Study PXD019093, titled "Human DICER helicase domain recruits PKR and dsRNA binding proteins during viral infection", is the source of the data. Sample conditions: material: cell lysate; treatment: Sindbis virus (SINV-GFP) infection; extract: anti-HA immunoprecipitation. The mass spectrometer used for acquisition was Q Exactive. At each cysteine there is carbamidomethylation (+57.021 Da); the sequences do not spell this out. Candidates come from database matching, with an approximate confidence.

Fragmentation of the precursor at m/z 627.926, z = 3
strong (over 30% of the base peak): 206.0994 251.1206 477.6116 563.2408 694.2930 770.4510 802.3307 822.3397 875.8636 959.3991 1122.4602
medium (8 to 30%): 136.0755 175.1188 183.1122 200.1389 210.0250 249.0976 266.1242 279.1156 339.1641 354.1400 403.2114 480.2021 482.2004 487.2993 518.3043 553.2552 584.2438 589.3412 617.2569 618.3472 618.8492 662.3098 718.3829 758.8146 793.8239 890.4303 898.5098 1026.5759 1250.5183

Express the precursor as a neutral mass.
Subtract 1.00728 from the m/z and multiply the result by 3: 1880.756 Da.

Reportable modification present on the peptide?
No modifications to list.

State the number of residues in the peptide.
It has 14 residues.

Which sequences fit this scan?
MFSEHQYHCVCPMR - 0.99

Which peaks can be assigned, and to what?
136.0755  immonium Y
175.1188  y1
251.1206  a2
266.1242  HQ internal
279.1156  b2
354.1400  SEH internal
403.2114  y3
480.2021  y7^2
482.2004  SEHQ internal
563.2408  y4
584.2438  y13^3
662.3098  y5
694.2930  y10^2
758.8146  y11^2
793.8239  y12-17^2
802.3307  y12^2
822.3397  y6
875.8636  y13^2
959.3991  y7
1122.4602  y8
1250.5183  y9